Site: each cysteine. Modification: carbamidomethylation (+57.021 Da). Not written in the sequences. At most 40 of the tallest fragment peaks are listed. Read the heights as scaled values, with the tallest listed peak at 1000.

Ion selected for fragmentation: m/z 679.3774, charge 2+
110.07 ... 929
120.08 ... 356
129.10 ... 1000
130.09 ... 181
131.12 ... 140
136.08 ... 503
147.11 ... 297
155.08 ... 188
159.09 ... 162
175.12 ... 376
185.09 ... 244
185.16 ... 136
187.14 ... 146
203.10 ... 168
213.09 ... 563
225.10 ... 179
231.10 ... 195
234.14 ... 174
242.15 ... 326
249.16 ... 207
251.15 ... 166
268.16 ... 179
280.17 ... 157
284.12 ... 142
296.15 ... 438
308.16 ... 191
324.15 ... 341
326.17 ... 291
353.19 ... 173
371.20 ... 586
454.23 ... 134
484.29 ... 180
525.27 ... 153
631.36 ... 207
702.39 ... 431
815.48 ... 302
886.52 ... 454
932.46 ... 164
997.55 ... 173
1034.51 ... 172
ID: ETLQAIAFLHSK
Match probability: 0.99
Calculated mass: 1356.7402 Da
Share of listed intensity explained: 66%
Backbone bonds with an ion: 9 of 11
Neutral mass: 1356.740 Da
Ions assigned: 110.07 = imm. H; 120.08 = imm. F; 129.10 = y1-H2O; 130.09 = y1-NH3; 147.11 = y1; 203.10 = a2; 213.09 = b2-H2O; 225.10 = internal HS; 231.10 = b2; 234.14 = y2; 242.15 = internal LQ; 251.15 = internal LH; 326.17 = b3-H2O; 353.19 = y3-H2O; 371.20 = y3; 454.23 = b4-H2O; 484.29 = y4; 525.27 = b5-H2O; 631.36 = y5; 702.39 = y6; 815.48 = y7; 886.52 = y8; 997.55 = y9-NH3

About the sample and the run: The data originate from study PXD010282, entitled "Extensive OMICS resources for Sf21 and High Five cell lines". Organisms in this study: Spodoptera frugiperda and Trichoplusia ni. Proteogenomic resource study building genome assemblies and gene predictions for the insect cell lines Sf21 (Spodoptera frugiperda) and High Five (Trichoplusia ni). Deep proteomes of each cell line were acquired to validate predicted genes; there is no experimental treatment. Experimental condition: strain: Sf21; material: cells; extract: tryptic peptides, high pH reversed-phase prefractionated; method: MaxQuant Andromeda peak list, HCD FTMS. Peptides were generated by digestion with trypsin. Charge deconvolution was applied to those fragments whose charge was readable.